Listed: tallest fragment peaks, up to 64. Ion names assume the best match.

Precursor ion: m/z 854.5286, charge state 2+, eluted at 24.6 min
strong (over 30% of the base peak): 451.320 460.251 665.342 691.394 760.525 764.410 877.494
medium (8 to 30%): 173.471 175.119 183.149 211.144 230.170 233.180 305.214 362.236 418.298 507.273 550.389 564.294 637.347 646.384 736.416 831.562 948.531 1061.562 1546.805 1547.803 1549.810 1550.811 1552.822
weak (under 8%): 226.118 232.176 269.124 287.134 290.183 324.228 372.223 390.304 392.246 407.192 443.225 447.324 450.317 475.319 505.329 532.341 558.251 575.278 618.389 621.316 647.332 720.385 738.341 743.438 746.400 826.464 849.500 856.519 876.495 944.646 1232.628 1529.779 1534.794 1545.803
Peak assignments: 451.32 y1 | 550.39 y2 | 760.53 y4 | 831.56 y5 | 944.65 y6 | 392.25 b1 | 507.27 b2 | 564.29 b3 | 665.34 b4 | 764.41 b5 | 877.49 b6 | 948.53 b7 | 647.33 b4-H2O | 746.40 b5-H2O | 637.35 a4 | 736.42 a5 | 849.50 a6 | 305.21 intact tag
Top hit: [iTRAQ8plex]-SDGTVLAPIVK[iTRAQ8plex]
Match confidence: almost certain, 99%
Chemical formula: C63[13C]14H134N18[15N]2O22
Theoretical neutral mass: 1707.0392 Da
Error: +2.0 ppm
Backbone bonds with an ion: 9 of 10
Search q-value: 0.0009
Likely co-fragmented peptide: [iTRAQ8plex]-GLGNPLLYDGVER/2 at m/z 853.97, with 175.12 y1 | 460.25 y4 | 475.32 b2 | 532.34 b3 | 575.28 y5 | 646.38 b4 | 738.34 y6 | 743.44 b5 | 856.52 b6 | 1061.56 y9 | 1232.63 y11

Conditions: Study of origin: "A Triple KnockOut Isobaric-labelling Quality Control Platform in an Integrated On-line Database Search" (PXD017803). The sample was taken from Saccharomyces cerevisiae. Peptides were generated by digestion with trypsin. Ions fragmented via HCD.